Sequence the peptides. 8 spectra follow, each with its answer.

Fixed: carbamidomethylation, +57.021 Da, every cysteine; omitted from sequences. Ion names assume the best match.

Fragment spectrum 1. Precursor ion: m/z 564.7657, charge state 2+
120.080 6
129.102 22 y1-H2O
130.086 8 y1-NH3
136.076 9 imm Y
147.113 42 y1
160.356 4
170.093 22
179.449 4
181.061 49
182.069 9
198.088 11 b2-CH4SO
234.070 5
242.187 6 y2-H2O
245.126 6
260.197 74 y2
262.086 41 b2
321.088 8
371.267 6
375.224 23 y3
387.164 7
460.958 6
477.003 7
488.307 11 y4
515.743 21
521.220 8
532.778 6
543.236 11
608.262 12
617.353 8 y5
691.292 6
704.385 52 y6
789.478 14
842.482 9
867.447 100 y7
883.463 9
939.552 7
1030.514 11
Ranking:
1) NM(+15.99)YSEIDIK (confident)
Elemental formula: C48H77N11O18S
Theoretical neutral mass: 1127.5169 Da
Share of listed intensity explained: 62%

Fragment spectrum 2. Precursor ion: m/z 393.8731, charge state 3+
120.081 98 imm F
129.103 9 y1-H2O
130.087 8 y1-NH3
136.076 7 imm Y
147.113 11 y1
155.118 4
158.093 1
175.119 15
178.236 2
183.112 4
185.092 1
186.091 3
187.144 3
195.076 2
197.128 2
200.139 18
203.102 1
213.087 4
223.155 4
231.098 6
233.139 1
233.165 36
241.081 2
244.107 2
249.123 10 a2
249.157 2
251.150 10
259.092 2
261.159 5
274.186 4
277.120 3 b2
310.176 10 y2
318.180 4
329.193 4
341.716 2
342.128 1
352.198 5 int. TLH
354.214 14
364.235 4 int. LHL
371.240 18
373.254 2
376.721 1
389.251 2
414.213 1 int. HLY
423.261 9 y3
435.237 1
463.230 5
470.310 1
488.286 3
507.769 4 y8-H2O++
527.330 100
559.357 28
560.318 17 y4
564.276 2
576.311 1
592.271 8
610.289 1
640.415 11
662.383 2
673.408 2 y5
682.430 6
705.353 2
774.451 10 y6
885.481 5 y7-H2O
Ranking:
1) FEETLHLYK (confident)
Elemental formula: C56H82N12O16
Theoretical neutral mass: 1178.5972 Da
Share of listed intensity explained: 37%
Taxon: Trichoplusia ni

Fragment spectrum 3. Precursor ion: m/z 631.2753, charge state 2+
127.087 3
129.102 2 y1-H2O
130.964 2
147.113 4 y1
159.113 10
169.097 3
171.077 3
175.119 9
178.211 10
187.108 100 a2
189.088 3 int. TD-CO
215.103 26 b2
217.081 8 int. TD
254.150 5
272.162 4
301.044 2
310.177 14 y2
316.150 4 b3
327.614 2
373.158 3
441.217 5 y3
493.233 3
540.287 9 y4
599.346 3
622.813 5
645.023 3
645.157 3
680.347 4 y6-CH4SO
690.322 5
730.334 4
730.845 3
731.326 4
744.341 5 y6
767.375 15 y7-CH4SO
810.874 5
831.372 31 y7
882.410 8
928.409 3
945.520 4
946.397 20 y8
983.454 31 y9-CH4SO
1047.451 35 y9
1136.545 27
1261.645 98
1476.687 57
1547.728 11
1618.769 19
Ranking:
1) DVTDSGM(+15.99)VMYK (confident)
Elemental formula: C52H84N12O20S2
Theoretical neutral mass: 1260.5366 Da
Share of listed intensity explained: 50%
Taxon: Trichoplusia ni

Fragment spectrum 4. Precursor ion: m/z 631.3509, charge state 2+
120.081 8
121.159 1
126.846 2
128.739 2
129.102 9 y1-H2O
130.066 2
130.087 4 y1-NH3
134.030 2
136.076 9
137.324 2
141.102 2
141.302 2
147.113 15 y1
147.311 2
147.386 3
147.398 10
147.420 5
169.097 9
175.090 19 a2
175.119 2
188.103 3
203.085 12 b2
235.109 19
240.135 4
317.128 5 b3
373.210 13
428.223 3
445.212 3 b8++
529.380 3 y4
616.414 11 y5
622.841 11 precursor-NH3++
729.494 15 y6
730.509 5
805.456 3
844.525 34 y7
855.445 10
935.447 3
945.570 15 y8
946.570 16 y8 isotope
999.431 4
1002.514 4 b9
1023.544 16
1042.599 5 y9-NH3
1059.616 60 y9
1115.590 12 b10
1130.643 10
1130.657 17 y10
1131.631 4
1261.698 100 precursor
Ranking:
1) MANTDLSRLLK (confident)
Elemental formula: C53H96N16O17S
Theoretical neutral mass: 1260.6860 Da
Share of listed intensity explained: 70%

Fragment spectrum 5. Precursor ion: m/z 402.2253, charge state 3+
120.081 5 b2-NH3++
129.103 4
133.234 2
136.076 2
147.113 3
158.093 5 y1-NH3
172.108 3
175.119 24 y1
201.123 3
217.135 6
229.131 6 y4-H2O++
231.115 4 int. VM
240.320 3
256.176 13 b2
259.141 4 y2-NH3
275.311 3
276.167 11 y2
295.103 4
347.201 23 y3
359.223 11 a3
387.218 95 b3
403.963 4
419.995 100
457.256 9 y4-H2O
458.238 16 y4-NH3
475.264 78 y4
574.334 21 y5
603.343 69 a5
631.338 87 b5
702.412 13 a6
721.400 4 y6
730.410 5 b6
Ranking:
1) RVMPFVQATR (confident)
Elemental formula: C53H89N17O13S
Theoretical neutral mass: 1203.6546 Da
Share of listed intensity explained: 79%

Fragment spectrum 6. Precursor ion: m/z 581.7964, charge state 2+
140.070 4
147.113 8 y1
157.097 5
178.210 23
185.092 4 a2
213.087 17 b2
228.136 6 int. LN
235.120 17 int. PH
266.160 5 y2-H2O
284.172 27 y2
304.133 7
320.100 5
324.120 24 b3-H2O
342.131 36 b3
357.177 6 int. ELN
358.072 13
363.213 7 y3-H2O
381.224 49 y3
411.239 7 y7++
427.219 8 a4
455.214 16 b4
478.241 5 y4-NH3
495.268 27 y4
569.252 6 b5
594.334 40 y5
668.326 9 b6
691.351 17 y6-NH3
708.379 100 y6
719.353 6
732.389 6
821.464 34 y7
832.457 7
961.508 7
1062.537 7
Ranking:
1) (-17.03)-QTELNVNPHK (confident)
Elemental formula: C50H79N15O17
Theoretical neutral mass: 1161.5778 Da
Share of listed intensity explained: 84%
Taxon: Trichoplusia ni

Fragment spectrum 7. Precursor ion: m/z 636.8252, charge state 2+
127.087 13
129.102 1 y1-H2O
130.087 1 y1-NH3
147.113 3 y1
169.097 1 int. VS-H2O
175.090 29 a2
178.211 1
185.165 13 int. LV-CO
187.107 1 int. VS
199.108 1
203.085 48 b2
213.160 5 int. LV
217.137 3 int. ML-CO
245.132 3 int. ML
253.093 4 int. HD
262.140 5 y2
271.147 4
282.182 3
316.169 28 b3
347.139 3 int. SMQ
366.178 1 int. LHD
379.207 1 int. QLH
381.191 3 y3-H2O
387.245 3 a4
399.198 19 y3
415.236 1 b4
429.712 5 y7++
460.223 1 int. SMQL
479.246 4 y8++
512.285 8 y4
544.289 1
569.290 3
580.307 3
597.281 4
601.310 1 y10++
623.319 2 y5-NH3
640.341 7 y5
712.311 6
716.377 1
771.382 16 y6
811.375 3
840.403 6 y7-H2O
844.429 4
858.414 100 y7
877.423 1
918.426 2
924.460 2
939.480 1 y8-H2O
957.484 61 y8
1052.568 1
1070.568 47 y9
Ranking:
1) AMLVSMQLHDK (confident)
Elemental formula: C54H93N15O16S2
Theoretical neutral mass: 1271.6366 Da
Share of listed intensity explained: 89%

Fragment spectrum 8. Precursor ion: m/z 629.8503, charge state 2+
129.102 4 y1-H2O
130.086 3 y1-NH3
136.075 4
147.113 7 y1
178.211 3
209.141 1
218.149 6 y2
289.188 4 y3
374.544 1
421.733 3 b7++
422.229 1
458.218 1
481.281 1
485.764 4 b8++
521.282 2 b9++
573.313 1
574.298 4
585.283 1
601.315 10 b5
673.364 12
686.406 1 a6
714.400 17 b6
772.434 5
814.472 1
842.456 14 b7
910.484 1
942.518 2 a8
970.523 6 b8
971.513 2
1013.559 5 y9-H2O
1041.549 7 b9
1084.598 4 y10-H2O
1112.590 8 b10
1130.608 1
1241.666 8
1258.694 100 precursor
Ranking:
1) RAELMLQQAAK (confident)
Elemental formula: C53H95N17O16S
Theoretical neutral mass: 1257.6863 Da
Share of listed intensity explained: 81%

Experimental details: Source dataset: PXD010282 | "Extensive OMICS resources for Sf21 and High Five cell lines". The study's record names Spodoptera frugiperda and Trichoplusia ni. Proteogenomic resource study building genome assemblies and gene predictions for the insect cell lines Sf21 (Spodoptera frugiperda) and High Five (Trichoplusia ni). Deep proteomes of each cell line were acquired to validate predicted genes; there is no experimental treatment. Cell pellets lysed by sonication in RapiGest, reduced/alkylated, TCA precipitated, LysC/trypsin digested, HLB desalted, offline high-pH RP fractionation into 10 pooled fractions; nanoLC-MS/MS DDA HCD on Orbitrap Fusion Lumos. The peptides result from digestion with trypsin. The software merged each recognised isotope cluster into one peak at charge 1.